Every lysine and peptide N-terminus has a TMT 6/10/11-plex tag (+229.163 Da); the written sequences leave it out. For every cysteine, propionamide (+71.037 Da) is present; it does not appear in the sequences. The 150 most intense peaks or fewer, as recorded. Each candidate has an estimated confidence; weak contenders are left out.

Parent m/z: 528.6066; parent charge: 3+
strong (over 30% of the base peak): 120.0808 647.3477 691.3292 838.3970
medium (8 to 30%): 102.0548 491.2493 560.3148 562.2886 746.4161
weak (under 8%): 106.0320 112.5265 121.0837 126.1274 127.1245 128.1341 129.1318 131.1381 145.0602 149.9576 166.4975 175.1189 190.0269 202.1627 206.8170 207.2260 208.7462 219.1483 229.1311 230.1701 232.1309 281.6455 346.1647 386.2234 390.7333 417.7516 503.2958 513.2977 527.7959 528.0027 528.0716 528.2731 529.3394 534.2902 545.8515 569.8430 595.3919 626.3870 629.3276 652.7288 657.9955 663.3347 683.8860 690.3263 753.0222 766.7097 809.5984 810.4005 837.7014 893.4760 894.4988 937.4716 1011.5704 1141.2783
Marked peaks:
- 175.1189: y1 +R
- 503.2958: y4 +SQL
- 560.3148: y5 +G
- 647.3477: y6 +S
- 746.4161: y7 +V
- 491.2493: b2 +SC
- 562.2886: b3 +A
- 691.3292: b4 +E
- 838.3970: b5 +F
- 937.4716: b6 +V
- 534.2902: a3
- 663.3347: a4
- 810.4005: a5
- 145.0602: internal-SG
- 102.0548: immonium E
- 120.0808: immonium F
- 230.1701: cleaved tag
- 126.1274: tag reporter
- 127.1245: tag reporter
- 128.1341: tag reporter
- 129.1318: tag reporter
- 131.1381: tag reporter
- 121.0837: immonium F isotope
Candidate peptides:
- SCAEFVSGSQLR (99%)
Chemical formula: C64[13C]4H111N18[15N]O22S; Calculated monoisotopic mass: 1582.7976 Da; Matched intensity: 78%; Cleavages seen: 8 of 11; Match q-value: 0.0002

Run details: Species sampled: Mus musculus. The sample: material: brain myelin; mixed conditions: wild type and FA2H knockout at 6, 13 and 17 months. The proteins were cleaved with trypsin. Spectra were acquired on LTQ Orbitrap Velos. Fragment m/z values are singly charged equivalents where a charge could be assigned, and as recorded otherwise.